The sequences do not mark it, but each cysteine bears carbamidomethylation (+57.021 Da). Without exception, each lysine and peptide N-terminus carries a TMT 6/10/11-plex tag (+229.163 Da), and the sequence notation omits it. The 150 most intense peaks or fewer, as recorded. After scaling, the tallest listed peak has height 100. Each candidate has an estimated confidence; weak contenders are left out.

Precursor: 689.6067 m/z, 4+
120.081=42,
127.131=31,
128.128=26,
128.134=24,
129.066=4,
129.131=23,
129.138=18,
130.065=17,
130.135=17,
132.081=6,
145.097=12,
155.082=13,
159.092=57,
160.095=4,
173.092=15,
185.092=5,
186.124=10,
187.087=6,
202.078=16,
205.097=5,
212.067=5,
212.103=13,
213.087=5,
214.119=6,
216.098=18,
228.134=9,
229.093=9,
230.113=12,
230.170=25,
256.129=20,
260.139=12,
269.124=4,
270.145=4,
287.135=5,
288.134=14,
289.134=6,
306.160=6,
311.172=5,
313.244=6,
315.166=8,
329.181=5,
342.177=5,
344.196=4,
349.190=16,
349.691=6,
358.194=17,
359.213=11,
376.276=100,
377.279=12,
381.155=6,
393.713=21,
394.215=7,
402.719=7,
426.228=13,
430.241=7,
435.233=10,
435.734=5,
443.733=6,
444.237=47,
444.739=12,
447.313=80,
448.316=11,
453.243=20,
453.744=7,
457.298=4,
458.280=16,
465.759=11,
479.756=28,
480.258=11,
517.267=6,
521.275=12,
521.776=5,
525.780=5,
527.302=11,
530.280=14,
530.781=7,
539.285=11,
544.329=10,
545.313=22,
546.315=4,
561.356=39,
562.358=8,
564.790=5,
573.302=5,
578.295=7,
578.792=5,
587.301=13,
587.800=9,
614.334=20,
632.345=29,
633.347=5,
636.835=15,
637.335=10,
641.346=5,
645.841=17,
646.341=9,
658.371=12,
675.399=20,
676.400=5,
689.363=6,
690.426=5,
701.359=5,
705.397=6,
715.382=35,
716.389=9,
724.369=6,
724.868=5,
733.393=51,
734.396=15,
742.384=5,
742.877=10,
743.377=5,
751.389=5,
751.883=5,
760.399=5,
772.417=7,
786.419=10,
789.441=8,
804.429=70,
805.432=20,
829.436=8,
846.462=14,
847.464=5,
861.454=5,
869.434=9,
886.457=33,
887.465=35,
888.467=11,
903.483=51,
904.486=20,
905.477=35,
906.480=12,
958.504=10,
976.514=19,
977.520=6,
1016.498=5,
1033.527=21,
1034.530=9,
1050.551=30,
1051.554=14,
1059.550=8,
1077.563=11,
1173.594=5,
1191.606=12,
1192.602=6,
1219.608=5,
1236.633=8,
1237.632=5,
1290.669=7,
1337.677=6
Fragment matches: 376.276 (y_1 +K) | 447.313 (y_2 +A) | 561.356 (y_3 +N) | 675.399 (y_4 +N) | 789.441 (y_5 +N) | 846.462 (y_6 +G) | 903.483 (y_7 +G) | 1050.551 (y_8 +F) | 525.780 (y_8++) | 1236.633 (y_9 +W) | 1337.677 (y_10 +T) | 359.213 (b_1 +E) | 458.280 (b_2 +V) | 545.313 (b_3 +S) | 632.345 (b_4 +S) | 733.393 (b_5 +T) | 804.429 (b_6 +A) | 905.477 (b_7 +T) | 976.514 (b_8 +A) | 1077.563 (b_9 +T) | 1191.606 (b_10 +N) | 1290.669 (b_11 +V) | 544.329 (y_3-NH3) | 658.371 (y_4-NH3) | 772.417 (y_5-NH3) | 829.436 (y_6-NH3) | 886.457 (y_7-NH3) | 443.733 (y_7-NH3++) | 1033.527 (y_8-NH3) | 517.267 (y_8-NH3++) | 1219.608 (y_9-NH3) | 724.369 (y_11-H2O++) | 527.302 (b_3-H2O) | 614.334 (b_4-H2O) | 715.382 (b_5-H2O) | 786.419 (b_6-H2O) | 887.465 (b_7-H2O) | 958.504 (b_8-H2O) | 1059.550 (b_9-H2O) | 1173.594 (b_10-H2O) | 705.397 (a_5) | 145.097 (internal TA-CO) | 155.082 (internal TA-H2O) | 173.092 (internal TA) | 186.124 (internal NV-CO) | 205.097 (internal FG) | 212.103 (internal QT-H2O) | 214.119 (internal NV) | 216.098 (internal TN) | 228.134 (internal VQ) | 229.093 (internal NN) | 230.113 (internal QT) | 260.139 (internal TW-CO) | 269.124 (internal ATN-H2O) | 287.135 (internal ATN) | 288.134 (internal TW) | 311.172 (internal VQT-H2O) | 315.166 (internal TNV) | 329.181 (internal VQT) | 342.177 (internal NVQ) | 120.081 (immonium F) | 159.092 (immonium W) | 230.170 (cleaved tag) | 127.131 (reporter ion) | 128.128 (reporter ion) | 128.134 (reporter ion) | 129.131 (reporter ion) | 129.138 (reporter ion) | 130.135 (reporter ion) | 160.095 (immonium W isotope) | 377.279 (y_1 isotope) | 448.316 (y_2 isotope) | 546.315 (b_3 isotope) | 562.358 (y_3 isotope) | 633.347 (b_4 isotope) | 676.400 (y_4 isotope) | 716.389 (b_5-H2O isotope) | 724.868 (y_11-H2O++ isotope) | 734.396 (b_5 isotope) | 805.432 (b_6 isotope) | 847.464 (y_6 isotope) | 888.467 (b_7-H2O isotope) | 904.486 (y_7 isotope) | 906.480 (b_7 isotope) | 977.520 (b_8 isotope) | 1034.530 (y_8-NH3 isotope) | 1051.554 (y_8 isotope) | 1192.602 (b_10 isotope) | 1237.632 (y_9 isotope)
Rank 1: EVSSTATATNVQTWFGGNNNAK
Probability: 0.99
Mods: only the fixed ones
Calculated mass: 2754.3979 Da
Precursor error: -0.1 ppm
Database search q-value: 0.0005
Protein match: Uncharacterized protein (EU348_20175, A0A411DSN5)
Measured neutral mass: 2754.398 Da
Order not fixed by the main ion series: none

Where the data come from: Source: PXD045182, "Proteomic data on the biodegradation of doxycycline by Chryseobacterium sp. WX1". Origin (species): Chryseobacterium sp. P567. Recorded for this sample: strain: WX1; material: cells; time: 24 h; medium: doxycycline degradation medium. Protein digestion was performed with trypsin. These are HCD spectra acquired on Orbitrap Exploris 480.